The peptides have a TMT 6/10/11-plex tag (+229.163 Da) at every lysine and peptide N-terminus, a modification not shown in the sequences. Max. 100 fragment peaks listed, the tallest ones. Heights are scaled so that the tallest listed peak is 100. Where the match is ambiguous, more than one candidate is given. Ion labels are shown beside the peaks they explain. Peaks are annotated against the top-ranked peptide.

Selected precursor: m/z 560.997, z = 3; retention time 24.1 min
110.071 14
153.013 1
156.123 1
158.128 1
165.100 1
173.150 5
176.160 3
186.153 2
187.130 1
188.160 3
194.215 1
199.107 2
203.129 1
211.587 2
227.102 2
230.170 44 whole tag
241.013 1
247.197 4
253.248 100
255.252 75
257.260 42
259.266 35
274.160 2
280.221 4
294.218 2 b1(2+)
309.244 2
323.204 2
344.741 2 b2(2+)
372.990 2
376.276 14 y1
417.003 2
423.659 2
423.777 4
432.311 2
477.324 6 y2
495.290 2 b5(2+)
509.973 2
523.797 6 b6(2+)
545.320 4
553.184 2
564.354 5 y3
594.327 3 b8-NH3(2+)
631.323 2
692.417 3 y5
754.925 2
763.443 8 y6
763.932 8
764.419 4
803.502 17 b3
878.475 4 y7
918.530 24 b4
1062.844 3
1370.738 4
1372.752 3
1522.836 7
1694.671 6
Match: KTDDAGASTK
Probability correct: 0.99
Competing matches: none
Explained intensity: 28%
Bond coverage: 9 of 9
Source protein: ABC transporter F member 4 (KIW84_035771, A0A9D4Y700)
Protein's organism: Pisum sativum
Measured neutral mass: 1679.969 Da
Residues the ladder does not order: none

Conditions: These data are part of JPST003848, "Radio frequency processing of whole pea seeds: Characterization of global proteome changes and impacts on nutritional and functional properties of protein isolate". Organism of origin: Lathyrus oleraceus subsp. oleraceus. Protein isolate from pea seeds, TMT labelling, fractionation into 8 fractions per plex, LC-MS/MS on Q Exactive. Conditions of this sample: material: seed protein isolate. Proteins were subjected to digestion with trypsin. Data were collected on Q Exactive.